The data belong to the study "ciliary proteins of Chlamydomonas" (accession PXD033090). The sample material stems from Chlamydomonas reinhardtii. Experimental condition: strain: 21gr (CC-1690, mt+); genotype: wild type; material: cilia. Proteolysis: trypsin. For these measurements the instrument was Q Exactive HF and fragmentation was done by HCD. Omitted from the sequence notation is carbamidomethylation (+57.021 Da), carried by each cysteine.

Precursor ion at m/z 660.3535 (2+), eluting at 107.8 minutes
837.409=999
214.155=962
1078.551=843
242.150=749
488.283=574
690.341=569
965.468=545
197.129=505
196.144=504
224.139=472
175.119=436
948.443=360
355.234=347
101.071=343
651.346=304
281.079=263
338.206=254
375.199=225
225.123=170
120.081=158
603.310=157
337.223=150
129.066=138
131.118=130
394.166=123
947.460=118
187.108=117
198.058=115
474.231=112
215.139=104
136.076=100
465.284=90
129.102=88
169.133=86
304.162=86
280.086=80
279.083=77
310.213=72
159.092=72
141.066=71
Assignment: QLLQFSDIAER
Match probability: 99%
Theoretical neutral mass: 1318.6881 Da
Precursor error: +3.3 ppm
Matched intensity: 77%
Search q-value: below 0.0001
Residues the ladder does not order: Q1-L2
Fragment annotation: 175.119 (y1 +R), 304.162 (y2 +E), 375.199 (y3 +A), 488.283 (y4 +I), 603.310 (y5 +D), 690.341 (y6 +S), 837.409 (y7 +F), 965.468 (y8 +Q), 1078.551 (y9 +L), 242.150 (b2 +QL), 355.234 (b3 +L), 947.460 (y8-18), 948.443 (y8-17), 474.231 (y8-18^2+), 224.139 (b2-18), 225.123 (b2-17), 337.223 (b3-18), 338.206 (b3-17), 465.284 (b4-18), 101.071 (a1), 214.155 (a2), 651.346 (p-18^2+), 120.081 (Imm-F)